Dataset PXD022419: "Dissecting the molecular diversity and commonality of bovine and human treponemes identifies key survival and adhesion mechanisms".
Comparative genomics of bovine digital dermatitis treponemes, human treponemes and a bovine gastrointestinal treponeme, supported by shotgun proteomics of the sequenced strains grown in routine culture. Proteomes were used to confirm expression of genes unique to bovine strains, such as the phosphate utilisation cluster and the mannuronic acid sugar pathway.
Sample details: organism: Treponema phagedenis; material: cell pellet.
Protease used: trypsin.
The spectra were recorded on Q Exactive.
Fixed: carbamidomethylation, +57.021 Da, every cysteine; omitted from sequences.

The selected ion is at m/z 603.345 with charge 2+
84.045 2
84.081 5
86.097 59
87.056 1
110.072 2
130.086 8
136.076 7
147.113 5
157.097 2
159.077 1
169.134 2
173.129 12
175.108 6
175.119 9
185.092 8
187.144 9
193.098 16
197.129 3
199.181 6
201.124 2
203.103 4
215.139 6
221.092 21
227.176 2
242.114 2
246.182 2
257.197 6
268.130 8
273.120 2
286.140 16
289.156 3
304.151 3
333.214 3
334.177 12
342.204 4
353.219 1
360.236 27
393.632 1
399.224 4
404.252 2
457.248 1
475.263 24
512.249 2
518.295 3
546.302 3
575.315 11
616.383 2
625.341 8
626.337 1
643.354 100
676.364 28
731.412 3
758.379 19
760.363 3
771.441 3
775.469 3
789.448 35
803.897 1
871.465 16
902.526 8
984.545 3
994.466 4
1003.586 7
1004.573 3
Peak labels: K-NH3 immonium at 84.081, L/I immonium at 86.097, N immonium at 87.056, y1-NH3+ at 130.086, y1+ at 147.113, a2+ at 175.108, b2-H2O+ at 185.092, b2+ at 203.103, y2+ at 246.182, TGN internal at 273.120, b3-H2O+ at 286.140, b3+ at 304.151, y3+ at 333.214, b4-H2O+ at 399.224, y4+ at 404.252, y5+ at 518.295, y6+ at 575.315, y7+ at 676.364, y8-H2O+ at 771.441, y8+ at 789.448, y9+ at 902.526, y10+ at 1003.586
Peptide call: TTTILTGNASVK (90%)
Formula: C51H92N14O19; Bond coverage: 10 of 11; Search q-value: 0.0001; Protein: Lipopolysaccharide transporter LptA (FUT82_04310, A0A0B7GYH7); Measured neutral mass: 1204.675 Da